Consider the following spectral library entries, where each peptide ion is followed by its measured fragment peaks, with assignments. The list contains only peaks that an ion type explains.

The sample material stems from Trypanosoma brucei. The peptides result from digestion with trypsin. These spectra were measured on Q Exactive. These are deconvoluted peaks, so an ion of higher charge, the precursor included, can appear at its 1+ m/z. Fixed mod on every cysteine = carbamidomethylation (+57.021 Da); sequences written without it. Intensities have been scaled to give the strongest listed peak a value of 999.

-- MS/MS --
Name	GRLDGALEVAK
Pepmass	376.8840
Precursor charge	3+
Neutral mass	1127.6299
Product m/z   intensity       label
===================================
     102.06         193      imm. E
     129.10         726       y1-18
     130.09         382       y1-17
     147.11         999          y1
     159.11         115      y3(2+)
     201.12         126       y2-17
     218.15         258          y2
     317.22         172          y3
     428.25         119       y4-18
     442.24         206          b4
     446.26         189          y4
     499.26         275          b5
     542.31         263          a6
     559.35         161          y5
     570.30         459          b6
     683.38         188          b7
Conf.: 99%

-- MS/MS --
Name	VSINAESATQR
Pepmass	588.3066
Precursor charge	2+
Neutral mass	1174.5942
Product m/z   intensity       label
===================================
     101.07         199      imm. Q
     102.06         265      imm. E
     175.12         764          y1
     187.11         207          b2
     562.30         536          y5
     691.34         530          y6
     762.38         579          y7
     876.42         999          y8
     989.50         173          y9
Conf.: 99%

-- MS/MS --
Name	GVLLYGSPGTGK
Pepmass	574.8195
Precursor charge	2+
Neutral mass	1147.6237
Product m/z   intensity       label
===================================
     129.10         614          a2
     130.09         150       y1-17
     136.08         335      imm. Y
     147.11         159          y1
     157.10         290          b2
     199.18         192 internal LL-28
     227.18         115 internal LL
     270.18         797          b3
     441.25         114       y5-18
     459.26         809          y5
     546.29         115          y6
     603.31         582          y7
     748.36          80       y8-18
     766.37         999          y8
     879.46         302          y9
Conf.: 99%